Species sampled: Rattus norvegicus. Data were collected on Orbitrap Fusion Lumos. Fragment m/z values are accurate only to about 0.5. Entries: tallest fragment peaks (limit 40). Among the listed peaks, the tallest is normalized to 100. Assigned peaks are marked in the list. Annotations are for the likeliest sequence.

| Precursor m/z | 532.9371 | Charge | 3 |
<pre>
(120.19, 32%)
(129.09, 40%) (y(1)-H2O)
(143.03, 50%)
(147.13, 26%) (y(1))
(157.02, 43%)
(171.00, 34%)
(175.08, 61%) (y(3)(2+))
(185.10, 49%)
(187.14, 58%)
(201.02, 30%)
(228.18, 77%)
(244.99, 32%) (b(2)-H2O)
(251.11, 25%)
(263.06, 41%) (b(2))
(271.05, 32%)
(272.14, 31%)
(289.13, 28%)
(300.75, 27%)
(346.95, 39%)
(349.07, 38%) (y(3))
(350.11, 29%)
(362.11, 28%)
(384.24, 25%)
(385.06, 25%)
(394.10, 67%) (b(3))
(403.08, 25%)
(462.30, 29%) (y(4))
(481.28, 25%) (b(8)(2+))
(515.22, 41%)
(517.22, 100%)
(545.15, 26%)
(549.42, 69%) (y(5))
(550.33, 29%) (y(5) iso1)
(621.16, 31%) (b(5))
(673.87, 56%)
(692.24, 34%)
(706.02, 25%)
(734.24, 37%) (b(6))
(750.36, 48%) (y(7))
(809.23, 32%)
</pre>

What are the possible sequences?
#1 DM[+15.9949]MLNIINSSITTK (0.95)